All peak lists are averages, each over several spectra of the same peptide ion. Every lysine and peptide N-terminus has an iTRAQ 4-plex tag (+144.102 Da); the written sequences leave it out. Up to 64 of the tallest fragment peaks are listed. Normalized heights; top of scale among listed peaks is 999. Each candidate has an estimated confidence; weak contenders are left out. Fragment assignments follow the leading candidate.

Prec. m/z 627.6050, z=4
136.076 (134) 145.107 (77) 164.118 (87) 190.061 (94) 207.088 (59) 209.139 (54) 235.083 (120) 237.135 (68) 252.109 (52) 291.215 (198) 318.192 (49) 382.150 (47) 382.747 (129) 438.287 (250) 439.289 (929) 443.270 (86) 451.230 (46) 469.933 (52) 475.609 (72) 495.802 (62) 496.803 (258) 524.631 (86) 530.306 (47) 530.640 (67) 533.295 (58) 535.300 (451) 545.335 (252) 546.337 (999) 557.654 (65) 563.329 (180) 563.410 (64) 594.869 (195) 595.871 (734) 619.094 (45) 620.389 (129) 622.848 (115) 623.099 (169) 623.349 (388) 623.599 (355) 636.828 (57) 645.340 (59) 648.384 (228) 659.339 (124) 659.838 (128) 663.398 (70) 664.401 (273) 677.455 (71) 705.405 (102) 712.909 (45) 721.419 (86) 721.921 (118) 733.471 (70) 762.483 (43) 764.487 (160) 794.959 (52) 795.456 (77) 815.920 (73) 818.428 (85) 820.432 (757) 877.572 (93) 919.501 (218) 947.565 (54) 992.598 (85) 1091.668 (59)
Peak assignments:
291.215,y(1)
563.410,y(2)
677.455,y(3)
764.487,y(4)
382.747,y(4) 2+
877.572,y(5)
439.289,y(5) 2+
992.598,y(6)
496.803,y(6) 2+
1091.668,y(7)
546.337,y(7) 2+
595.871,y(8) 2+
664.401,y(9) 2+
443.270,y(9) 3+
721.419,y(10) 2+
794.959,y(11) 2+
530.306,y(11) 3+
563.329,y(12) 3+
535.300,b(3)
648.384,b(4)
705.405,b(5)
820.432,b(6)
919.501,b(7)
659.339,b(10) 2+
815.920,b(13) 2+
712.909,y(10)-NH3 2+
620.389,a(4)
623.099,precursor-H2O 4+
623.349,precursor-NH3 4+
209.139,HV-CO internal
237.135,HV internal
252.109,NH internal
451.230,HVVD internal
136.076,imm. Y
145.107,intact tag
530.640,y(11) 3+ iso1
623.599,precursor-NH3 4+ iso1
659.838,b(10) 2+ iso1
721.921,y(10) 2+ iso1
795.456,y(11) 2+ iso1
Proposed peptide: LYNLGDVFNHVVDISNKK, 99%
Modified residues: only the fixed ones | Molecular formula: C106[13C]9H183N28[15N]3O31 | Theoretical neutral mass: 2506.3909 Da | Stretches of unproven order: L1-N3

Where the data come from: The sample derives from Plasmodium falciparum. Fragmentation method: HCD.